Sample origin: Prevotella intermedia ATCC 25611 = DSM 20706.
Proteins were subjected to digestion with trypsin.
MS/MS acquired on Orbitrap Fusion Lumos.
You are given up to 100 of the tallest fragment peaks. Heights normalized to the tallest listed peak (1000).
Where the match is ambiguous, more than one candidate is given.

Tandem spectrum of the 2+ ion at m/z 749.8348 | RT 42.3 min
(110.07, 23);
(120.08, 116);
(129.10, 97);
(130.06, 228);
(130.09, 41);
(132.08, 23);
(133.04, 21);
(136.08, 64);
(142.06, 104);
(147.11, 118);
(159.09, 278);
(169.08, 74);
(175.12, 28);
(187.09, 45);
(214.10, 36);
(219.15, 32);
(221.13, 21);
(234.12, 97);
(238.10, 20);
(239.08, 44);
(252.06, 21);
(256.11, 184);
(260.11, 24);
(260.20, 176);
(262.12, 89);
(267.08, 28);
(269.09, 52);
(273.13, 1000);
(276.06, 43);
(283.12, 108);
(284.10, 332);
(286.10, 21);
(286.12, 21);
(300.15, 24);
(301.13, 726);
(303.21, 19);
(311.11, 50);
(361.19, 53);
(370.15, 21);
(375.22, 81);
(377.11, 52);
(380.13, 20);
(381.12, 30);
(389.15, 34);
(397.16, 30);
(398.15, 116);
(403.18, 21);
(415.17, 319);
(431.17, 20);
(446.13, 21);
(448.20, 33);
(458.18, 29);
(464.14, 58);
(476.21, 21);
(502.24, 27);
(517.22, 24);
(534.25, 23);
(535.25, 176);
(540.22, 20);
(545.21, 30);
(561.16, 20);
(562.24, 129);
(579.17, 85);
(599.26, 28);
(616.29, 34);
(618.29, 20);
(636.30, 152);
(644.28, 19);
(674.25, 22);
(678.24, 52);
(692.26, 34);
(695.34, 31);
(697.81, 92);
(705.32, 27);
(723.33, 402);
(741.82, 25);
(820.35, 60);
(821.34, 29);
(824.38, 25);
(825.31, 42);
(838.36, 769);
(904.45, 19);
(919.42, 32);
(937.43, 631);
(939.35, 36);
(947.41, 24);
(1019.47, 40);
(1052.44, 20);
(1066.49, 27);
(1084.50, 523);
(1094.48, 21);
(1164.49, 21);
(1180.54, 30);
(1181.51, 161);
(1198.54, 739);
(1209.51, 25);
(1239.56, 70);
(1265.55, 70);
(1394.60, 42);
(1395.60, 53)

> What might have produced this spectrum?
1. NWNFVDSTC(cam)DLK - near certain

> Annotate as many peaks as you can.
mz,ion
147.11,y1
260.20,y2
375.22,y3
535.25,y4
636.30,y5
723.33,y6
838.36,y7
937.43,y8
1084.50,y9
1198.54,y10
301.13,b2
415.17,b3
562.24,b4
129.10,y1-H2O
130.09,y1-NH3
618.29,y5-H2O
705.32,y6-H2O
820.35,y7-H2O
821.34,y7-NH3
919.42,y8-H2O
1066.49,y9-H2O
1180.54,y10-H2O
1181.51,y10-NH3
283.12,b2-H2O
284.10,b2-NH3
397.16,b3-H2O
398.15,b3-NH3
545.21,b4-NH3
644.28,b5-NH3
273.13,a2
534.25,a4
234.12,internal NF-CO
262.12,internal NF
276.06,internal C(cam)D
361.19,internal NFV
377.11,internal TC(cam)D
389.15,internal C(cam)DL
403.18,internal VDST
448.20,internal WNF
464.14,internal DSTC(cam)
476.21,internal NFVD
120.08,immonium F
133.04,immonium C(cam)
159.09,immonium W

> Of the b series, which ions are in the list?
b2, b3 and b4.